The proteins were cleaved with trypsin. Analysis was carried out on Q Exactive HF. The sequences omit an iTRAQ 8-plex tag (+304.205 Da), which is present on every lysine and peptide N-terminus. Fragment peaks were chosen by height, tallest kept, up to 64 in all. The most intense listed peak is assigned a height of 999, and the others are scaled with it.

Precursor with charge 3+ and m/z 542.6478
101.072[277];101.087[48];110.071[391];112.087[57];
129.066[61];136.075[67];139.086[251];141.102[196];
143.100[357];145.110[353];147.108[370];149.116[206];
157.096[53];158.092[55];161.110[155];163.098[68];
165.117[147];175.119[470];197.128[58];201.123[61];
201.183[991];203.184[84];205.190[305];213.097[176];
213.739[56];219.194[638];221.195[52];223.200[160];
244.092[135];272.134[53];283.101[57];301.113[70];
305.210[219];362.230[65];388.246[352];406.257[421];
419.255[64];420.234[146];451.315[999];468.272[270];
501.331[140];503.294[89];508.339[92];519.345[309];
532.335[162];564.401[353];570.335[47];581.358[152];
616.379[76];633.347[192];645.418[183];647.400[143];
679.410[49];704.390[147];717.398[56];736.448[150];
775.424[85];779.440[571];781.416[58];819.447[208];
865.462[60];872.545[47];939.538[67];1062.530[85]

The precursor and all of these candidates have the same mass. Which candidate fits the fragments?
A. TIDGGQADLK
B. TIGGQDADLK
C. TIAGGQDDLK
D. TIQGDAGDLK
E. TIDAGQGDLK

The peptide is TIQGDAGDLK (D).

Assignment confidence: confident
Peak annotations: y1 451.315; y2 564.401; y4 736.448; b1 406.257; b2 519.345; b3 647.400; b5 819.447; b8 1062.530; b2-H2O 501.331; internal GDA 244.092; internal QGD 301.113; imm(Q) 101.072; tag ion 305.210